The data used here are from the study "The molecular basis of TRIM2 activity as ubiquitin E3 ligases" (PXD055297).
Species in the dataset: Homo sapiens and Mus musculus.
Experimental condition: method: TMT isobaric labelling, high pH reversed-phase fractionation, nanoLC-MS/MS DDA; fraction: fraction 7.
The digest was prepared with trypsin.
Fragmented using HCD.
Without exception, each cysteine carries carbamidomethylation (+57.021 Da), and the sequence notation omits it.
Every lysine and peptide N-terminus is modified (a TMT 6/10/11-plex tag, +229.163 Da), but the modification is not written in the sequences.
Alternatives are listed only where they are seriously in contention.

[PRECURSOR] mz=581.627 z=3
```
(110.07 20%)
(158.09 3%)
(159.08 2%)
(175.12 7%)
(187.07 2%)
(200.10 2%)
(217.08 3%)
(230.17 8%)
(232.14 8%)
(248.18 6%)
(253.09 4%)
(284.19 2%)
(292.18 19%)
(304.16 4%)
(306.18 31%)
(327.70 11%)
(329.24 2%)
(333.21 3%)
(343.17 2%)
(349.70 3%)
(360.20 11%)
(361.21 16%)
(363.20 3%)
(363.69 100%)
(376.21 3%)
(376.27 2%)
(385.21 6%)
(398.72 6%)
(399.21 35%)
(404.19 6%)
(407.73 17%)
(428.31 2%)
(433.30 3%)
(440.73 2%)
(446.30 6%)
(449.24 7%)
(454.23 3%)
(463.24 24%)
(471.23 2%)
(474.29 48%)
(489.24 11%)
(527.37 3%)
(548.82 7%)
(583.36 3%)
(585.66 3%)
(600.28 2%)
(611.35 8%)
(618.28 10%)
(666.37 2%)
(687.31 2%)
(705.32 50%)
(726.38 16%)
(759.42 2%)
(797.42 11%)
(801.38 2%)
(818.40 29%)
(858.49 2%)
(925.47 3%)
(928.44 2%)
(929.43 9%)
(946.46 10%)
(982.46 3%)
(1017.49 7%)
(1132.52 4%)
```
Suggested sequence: MLHDAQLSEEQGR
Assignment confidence: 99%
Mods: only the fixed ones; Elemental formula: C69[13C]4H120N21[15N]O25S; Calculated monoisotopic mass: 1741.8620 Da; Share of listed intensity explained: 81%; Backbone bonds with an ion: 12 of 12; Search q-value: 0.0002; Species: Mus musculus; Observed mass: 1741.859 Da; Order taken from the database: none
Fragment matches:
ion	m/z
imm H	110.07
y1-NH3	158.09
int(DA-CO)	159.08
y1	175.12
int(DA)	187.07
int(AQ)	200.10
int(SE)	217.08
tag ion	230.17
y2	232.14
int(HD)	253.09
b3++	306.18
a1	333.21
y3-NH3	343.17
y3	360.20
b1	361.21
b4++	363.69
b5++	399.21
a2	446.30
b6-H2O++	454.23
b6++	463.24
y4-H2O	471.23
b2	474.29
y4	489.24
a3	583.36
y5-H2O	600.28
b3	611.35
y5	618.28
y6-H2O	687.31
y6	705.32
b4	726.38
b5	797.42
y7-NH3	801.38
y7	818.40
b6	925.47
y8-H2O	928.44
y8-NH3	929.43
y8	946.46
y9	1017.49
y10	1132.52